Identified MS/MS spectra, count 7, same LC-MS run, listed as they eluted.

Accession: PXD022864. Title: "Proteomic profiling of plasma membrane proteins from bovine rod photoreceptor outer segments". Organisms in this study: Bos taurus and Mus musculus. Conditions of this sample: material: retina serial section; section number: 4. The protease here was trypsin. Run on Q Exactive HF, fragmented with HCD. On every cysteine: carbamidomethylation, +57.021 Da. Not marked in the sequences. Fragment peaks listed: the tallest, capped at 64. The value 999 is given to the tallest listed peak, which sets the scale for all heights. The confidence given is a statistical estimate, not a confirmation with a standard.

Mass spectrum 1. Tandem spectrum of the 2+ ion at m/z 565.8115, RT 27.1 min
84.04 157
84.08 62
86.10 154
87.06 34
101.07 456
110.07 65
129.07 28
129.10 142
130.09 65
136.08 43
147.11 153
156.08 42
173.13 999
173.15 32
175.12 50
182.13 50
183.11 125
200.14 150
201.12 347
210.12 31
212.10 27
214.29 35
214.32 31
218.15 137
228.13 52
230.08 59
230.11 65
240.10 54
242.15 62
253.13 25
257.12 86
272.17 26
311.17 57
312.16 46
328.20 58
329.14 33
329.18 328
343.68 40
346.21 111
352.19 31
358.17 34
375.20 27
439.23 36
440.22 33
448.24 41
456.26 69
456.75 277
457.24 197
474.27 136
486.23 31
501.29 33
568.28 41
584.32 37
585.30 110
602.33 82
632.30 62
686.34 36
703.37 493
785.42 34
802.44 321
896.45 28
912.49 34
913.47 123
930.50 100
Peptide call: EAKQQAKEAK
How sure: near certain, 99%
Lower-ranked matches: none found
Modified residues: none; Molecular formula: C47H83N15O17; Calculated monoisotopic mass: 1129.6091 Da; Observed mass: 1129.608 Da
Assignments: 84.04 is E-H2O immonium, 84.08 is K-NH3 immonium, 101.07 is Q immonium, 129.10 is y1-H2O, 130.09 is y1-NH3, 147.11 is y1, 200.14 is y2-H2O, 201.12 is y2-NH3, 218.15 is y2, 311.17 is b3-H2O, 312.16 is b3-NH3, 328.20 is int. AKQ, 329.18 is b3, 439.23 is b4-H2O, 440.22 is b4-NH3, 448.24 is b8-H2O 2+, 457.24 is b4, 501.29 is y9 2+, 568.28 is b5-NH3, 585.30 is b5, 785.42 is y7-NH3, 802.44 is y7, 896.45 is b8-NH3, 913.47 is b8

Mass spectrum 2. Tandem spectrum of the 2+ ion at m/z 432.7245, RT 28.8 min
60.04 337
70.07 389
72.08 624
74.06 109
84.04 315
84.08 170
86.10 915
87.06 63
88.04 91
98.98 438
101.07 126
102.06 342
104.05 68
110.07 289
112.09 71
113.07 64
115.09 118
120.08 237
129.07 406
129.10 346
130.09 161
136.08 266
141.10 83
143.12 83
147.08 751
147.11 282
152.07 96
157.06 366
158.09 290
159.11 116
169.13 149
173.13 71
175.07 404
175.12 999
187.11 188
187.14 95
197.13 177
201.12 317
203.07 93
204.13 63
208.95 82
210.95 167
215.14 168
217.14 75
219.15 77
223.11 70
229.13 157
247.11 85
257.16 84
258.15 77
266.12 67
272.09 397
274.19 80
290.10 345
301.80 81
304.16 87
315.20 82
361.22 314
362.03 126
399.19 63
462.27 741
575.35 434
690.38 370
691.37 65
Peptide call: SSDLTSVR
How sure: near certain, 99%
Lower-ranked matches: none found
Modified residues: none; Molecular formula: C34H61N11O15; Calculated monoisotopic mass: 863.4349 Da; Observed mass: 863.434 Da
Assignments: 60.04 is a1, 72.08 is V immonium, 74.06 is T immonium, 86.10 is L/I immonium, 88.04 is D immonium, 112.09 is R-NH3 immonium, 147.08 is a2, 157.06 is b2-H2O, 158.09 is y1-NH3, 159.11 is int. SV-CO, 175.07 is b2, 175.12 is y1, 187.11 is int. SV, 187.14 is int. LT-CO, 197.13 is int. LT-H2O, 203.07 is int. SD, 215.14 is int. LT, 257.16 is y2-NH3, 272.09 is b3-H2O, 274.19 is y2, 290.10 is b3, 361.22 is y3, 462.27 is y4, 575.35 is y5, 690.38 is y6

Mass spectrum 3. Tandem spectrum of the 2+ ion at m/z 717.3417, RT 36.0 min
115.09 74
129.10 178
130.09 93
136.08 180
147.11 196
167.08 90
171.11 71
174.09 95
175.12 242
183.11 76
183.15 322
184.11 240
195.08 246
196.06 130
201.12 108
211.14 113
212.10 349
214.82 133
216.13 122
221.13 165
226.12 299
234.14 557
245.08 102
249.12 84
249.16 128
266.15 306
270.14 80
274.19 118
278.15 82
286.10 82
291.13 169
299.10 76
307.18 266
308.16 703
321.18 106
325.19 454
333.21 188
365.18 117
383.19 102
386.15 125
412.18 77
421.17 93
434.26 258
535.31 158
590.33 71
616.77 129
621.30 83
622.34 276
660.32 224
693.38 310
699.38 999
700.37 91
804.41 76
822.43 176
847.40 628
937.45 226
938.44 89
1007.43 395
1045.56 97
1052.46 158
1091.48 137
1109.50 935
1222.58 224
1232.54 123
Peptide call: NPLGDDEASTTVSK
How sure: near certain, 99%
Lower-ranked matches: none found
Modified residues: none; Molecular formula: C58H96N16O26; Calculated monoisotopic mass: 1432.6682 Da; Observed mass: 1432.669 Da
Assignments: 129.10 is y1-H2O, 130.09 is y1-NH3, 147.11 is y1, 171.11 is int. LG, 183.11 is int. TV-H2O, 183.15 is int. PL-CO, 184.11 is a2, 195.08 is b2-NH3, 201.12 is int. TV, 211.14 is int. PL, 212.10 is b2, 216.13 is y2-H2O, 234.14 is y2, 245.08 is int. DE, 307.18 is b3-H2O, 308.16 is b3-NH3, 325.19 is b3, 333.21 is y3, 365.18 is b4-NH3, 383.19 is int. PLGD, 434.26 is y4, 535.31 is y5, 622.34 is y6, 660.32 is y13 2+, 693.38 is y7, 804.41 is y8-H2O, 822.43 is y8, 937.45 is y9, 1052.46 is y10, 1091.48 is y11-H2O, 1109.50 is y11, 1222.58 is y12

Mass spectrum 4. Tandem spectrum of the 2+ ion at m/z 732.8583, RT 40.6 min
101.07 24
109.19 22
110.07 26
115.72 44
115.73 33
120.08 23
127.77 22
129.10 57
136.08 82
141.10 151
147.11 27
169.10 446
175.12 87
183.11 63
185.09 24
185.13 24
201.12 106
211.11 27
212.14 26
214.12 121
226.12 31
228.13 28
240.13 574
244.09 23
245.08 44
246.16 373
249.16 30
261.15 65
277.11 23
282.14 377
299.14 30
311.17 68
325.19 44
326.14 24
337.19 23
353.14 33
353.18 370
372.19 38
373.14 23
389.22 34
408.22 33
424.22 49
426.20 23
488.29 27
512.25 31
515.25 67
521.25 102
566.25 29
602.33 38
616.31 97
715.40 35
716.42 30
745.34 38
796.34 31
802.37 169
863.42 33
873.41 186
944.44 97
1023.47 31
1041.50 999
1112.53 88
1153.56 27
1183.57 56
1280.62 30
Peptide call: [Acetyl]-AAPAAPAAGETGPDAR
How sure: near certain, 99%
Lower-ranked matches: none found
Modified residues: acetylation on the N-terminus; Molecular formula: C61H97N19O23; Calculated monoisotopic mass: 1463.7005 Da; Observed mass: 1463.702 Da
Assignments: 141.10 is int. AP-CO, 169.10 is int. AP, 175.12 is y1, 185.09 is b2, 240.13 is int. APA, 246.16 is y2, 282.14 is b3, 311.17 is int. APAA, 325.19 is a4, 337.19 is int. PAAP, 353.18 is b4, 408.22 is int. PAAPA, 424.22 is b5, 512.25 is y11-H2O 2+, 515.25 is y5, 521.25 is y11 2+, 616.31 is y6, 745.34 is y7, 802.37 is y8, 873.41 is y9, 944.44 is y10, 1023.47 is y11-H2O, 1041.50 is y11, 1112.53 is y12, 1183.57 is y13, 1280.62 is y14

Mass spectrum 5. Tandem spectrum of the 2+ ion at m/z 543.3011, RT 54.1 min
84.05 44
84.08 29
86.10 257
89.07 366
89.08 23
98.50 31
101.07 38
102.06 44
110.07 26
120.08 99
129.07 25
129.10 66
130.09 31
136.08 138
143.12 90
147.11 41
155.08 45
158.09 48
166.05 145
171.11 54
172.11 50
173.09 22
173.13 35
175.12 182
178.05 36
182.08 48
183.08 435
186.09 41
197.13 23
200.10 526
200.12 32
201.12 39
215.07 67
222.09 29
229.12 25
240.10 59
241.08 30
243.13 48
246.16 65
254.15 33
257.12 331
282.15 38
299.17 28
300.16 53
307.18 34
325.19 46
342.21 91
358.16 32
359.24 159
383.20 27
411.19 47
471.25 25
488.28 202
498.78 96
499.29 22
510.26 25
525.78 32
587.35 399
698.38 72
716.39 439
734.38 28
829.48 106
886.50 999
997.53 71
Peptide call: AQGLEVELAR
How sure: near certain, 99%
Lower-ranked matches: none found
Modified residues: none; Molecular formula: C46H80N14O16; Calculated monoisotopic mass: 1084.5877 Da; Observed mass: 1084.588 Da
Assignments: 84.05 is E-H2O immonium, 86.10 is L/I immonium, 101.07 is Q immonium, 102.06 is E immonium, 143.12 is int. GL-CO, 158.09 is y1-NH3, 171.11 is int. GL, 172.11 is a2, 175.12 is y1, 183.08 is b2-NH3, 186.09 is int. QG, 200.10 is b2, 240.10 is b3-NH3, 243.13 is int. LE, 246.16 is y2, 257.12 is b3, 282.15 is int. GLE-H2O, 299.17 is int. QGL, 300.16 is int. GLE, 342.21 is y3-NH3, 358.16 is int. EVE, 359.24 is y3, 471.25 is y4-NH3, 488.28 is y4, 498.78 is y9-H2O 2+, 587.35 is y5, 698.38 is y6-H2O, 716.39 is y6, 829.48 is y7, 886.50 is y8, 997.53 is y9-NH3

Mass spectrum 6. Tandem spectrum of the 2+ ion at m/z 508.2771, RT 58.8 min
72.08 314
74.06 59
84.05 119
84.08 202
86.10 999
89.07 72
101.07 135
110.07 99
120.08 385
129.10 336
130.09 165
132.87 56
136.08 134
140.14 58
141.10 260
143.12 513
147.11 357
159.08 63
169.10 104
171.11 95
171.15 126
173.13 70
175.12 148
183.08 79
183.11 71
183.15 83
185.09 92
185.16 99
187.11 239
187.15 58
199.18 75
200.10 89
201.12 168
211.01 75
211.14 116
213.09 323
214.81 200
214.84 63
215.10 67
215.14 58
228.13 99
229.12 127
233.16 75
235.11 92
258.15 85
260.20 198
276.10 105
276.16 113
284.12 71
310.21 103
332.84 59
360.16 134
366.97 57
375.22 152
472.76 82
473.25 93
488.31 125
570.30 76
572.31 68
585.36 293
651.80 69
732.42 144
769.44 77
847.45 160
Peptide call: APDFPIVEK
How sure: near certain, 99%
Lower-ranked matches: none found
Modified residues: none; Molecular formula: C48H74N10O14; Calculated monoisotopic mass: 1014.5386 Da; Observed mass: 1014.540 Da
Assignments: 72.08 is V immonium, 84.05 is E-H2O immonium, 84.08 is K-NH3 immonium, 86.10 is L/I immonium, 120.08 is F immonium, 129.10 is y1-H2O, 130.09 is y1-NH3, 141.10 is a2, 147.11 is y1, 169.10 is b2, 183.15 is int. PI-CO, 185.09 is int. PD-CO, 201.12 is int. VE-CO, 211.14 is int. PI, 213.09 is int. PD, 229.12 is int. VE, 258.15 is y2-H2O, 276.16 is y2, 284.12 is b3, 310.21 is int. PIV, 360.16 is int. PDF, 375.22 is y3, 472.76 is y8 2+, 488.31 is y4, 585.36 is y5, 732.42 is y6, 847.45 is y7

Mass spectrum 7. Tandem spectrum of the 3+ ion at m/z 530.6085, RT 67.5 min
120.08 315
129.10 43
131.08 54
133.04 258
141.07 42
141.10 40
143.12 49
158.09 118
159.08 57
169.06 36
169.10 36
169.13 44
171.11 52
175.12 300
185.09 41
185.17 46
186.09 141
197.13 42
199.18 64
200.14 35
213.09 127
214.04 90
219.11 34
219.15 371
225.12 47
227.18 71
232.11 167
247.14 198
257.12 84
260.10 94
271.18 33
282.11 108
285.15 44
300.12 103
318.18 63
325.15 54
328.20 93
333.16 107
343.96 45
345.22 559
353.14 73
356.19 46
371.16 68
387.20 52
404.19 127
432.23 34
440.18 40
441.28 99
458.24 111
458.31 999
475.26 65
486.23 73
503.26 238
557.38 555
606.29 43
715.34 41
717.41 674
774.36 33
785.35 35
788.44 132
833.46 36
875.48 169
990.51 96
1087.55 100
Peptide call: VFANAPDSACVIGLR
How sure: near certain, 99%
Lower-ranked matches: none found
Modified residues: only the fixed ones; Molecular formula: C69H112N20O21S; Calculated monoisotopic mass: 1588.8032 Da; Observed mass: 1588.804 Da
Assignments: 120.08 is F immonium, 131.08 is int. SA-CO, 133.04 is C(cam) immonium, 141.07 is int. SA-H2O, 141.10 is int. AP-CO, 143.12 is int. IG-CO, 158.09 is y1-NH3, 159.08 is int. SA, 169.10 is int. AP, 171.11 is int. IG, 175.12 is y1, 185.09 is int. PD-CO, 186.09 is int. AN, 213.09 is int. PD, 219.11 is int. FA, 219.15 is a2, 232.11 is int. CV-CO, 247.14 is b2, 257.12 is int. ANA, 260.10 is int. CV, 271.18 is y2-NH3, 282.11 is int. PDS-H2O, 300.12 is int. PDS, 318.18 is b3, 328.20 is y3-NH3, 333.16 is int. FAN, 345.22 is y3, 371.16 is int. APDS, 404.19 is int. FANA, 432.23 is b4, 441.28 is y4-NH3, 458.31 is y4, 475.26 is a5, 486.23 is b5-NH3, 503.26 is b5, 557.38 is y5, 715.34 is b7, 717.41 is y6, 785.35 is b8-NH3, 788.44 is y7, 875.48 is y8, 990.51 is y9, 1087.55 is y10